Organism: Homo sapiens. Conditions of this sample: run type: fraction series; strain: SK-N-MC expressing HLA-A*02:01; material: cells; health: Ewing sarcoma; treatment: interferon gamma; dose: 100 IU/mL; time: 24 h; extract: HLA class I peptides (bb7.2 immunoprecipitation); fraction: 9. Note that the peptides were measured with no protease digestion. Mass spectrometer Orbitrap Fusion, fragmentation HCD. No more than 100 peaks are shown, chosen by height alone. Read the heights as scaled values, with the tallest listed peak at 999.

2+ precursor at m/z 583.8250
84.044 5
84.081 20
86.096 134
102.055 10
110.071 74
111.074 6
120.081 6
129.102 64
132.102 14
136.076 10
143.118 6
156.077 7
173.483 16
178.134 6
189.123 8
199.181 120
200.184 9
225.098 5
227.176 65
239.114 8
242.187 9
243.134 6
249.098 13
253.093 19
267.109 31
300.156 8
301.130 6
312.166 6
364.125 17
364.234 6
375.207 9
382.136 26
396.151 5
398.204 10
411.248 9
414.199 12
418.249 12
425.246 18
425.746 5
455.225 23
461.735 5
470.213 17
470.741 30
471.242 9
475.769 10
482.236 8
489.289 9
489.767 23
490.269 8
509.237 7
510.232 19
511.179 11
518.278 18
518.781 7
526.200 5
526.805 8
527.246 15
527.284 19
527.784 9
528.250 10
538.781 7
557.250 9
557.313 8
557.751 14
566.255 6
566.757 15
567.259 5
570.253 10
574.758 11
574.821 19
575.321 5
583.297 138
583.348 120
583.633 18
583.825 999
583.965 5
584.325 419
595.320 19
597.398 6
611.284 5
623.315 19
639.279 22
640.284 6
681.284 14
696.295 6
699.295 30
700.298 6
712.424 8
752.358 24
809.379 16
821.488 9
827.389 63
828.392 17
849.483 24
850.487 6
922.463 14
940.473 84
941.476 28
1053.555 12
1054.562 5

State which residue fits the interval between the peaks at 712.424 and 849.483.
A residue mass of 137.059, that of histidine (H), matches the observed gap of 137.059.

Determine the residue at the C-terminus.
L/I, leucine or isoleucine.

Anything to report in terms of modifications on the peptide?
No, there is none to report.

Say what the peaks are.
132.102 is y1, 189.123 is y2, 455.225 is y4, 570.253 is y5, 699.295 is y6, 827.389 is y7, 414.199 is y7(2+), 940.473 is y8, 470.741 is y8(2+), 1053.555 is y9, 527.284 is y9(2+), 227.176 is b2, 597.398 is b5, 712.424 is b6, 849.483 is b7, 425.246 is b7(2+), 489.767 is b8(2+), 518.278 is b9(2+), 300.156 is y3-18, 681.284 is y6-18, 809.379 is y7-18, 922.463 is y8-18, 461.735 is y8-18(2+), 199.181 is a2, 821.488 is a7, 574.821 is parent-18(2+), 583.825 is parent(2+), 225.098 is DH-28 internal, 239.114 is HE-28 internal, 242.187 is LK internal, 249.098 is HE-18 internal, 253.093 is DH internal, 267.109 is HE internal, 364.125 is EDH-18 internal, 382.136 is EDH internal, 510.232 is KEDH internal, 511.179 is EDHE internal, 84.044 is Imm-E-18, 84.081 is Imm-K-17, 86.096 is Imm-L/I, 102.055 is Imm-E, 110.071 is Imm-H, 111.074 is Imm-H isotope, 200.184 is a2 isotope, 425.746 is b7(2+) isotope, 471.242 is y8(2+) isotope, 490.269 is b8(2+) isotope, 518.781 is b9(2+) isotope, 527.784 is y9(2+) isotope, 575.321 is parent-18(2+) isotope, 584.325 is parent(2+) isotope, 700.298 is y6 isotope, 828.392 is y7 isotope, 850.487 is b7 isotope, 941.476 is y8 isotope, 1054.562 is y9 isotope

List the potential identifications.
LLLKEDHEGL
Posterior probability: 0.99

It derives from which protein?
Golgi-associated PDZ and coiled-coil motif-containing protein (GOPC, Q9HD26), residues 290 to 299.

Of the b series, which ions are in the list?
b2, b5, b6, b7, b8 and b9.

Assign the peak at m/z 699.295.
Ion y6 is the peak at m/z 699.295: the last 6 residues (EDHEGL), charge 1+.